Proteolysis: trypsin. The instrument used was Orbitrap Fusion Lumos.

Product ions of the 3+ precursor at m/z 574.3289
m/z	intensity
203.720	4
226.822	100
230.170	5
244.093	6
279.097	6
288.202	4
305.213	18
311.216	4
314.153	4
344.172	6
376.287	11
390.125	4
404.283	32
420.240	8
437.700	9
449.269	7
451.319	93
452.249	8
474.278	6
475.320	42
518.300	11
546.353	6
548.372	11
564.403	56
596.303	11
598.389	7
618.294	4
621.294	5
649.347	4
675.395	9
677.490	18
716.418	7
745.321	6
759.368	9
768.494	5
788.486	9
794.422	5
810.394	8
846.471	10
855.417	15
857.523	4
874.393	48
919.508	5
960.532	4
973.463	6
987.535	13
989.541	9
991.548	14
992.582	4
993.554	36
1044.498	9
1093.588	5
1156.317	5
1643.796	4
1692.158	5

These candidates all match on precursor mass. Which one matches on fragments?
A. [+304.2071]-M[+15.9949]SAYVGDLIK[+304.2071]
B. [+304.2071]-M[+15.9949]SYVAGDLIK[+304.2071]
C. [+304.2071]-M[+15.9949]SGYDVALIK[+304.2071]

It is C, [+304.2071]-M[+15.9949]SGYDVALIK[+304.2071].

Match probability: 99%
Ion assignments: 305.21: tag ion, 451.32: y1, 452.25: b1, 564.40: y2, 596.30: b3, 677.49: y3, 759.37: b4, 810.39: b5-CH4SO, 874.39: b5, 973.46: b6, 1044.50: b7, 1093.59: b8-CH4SO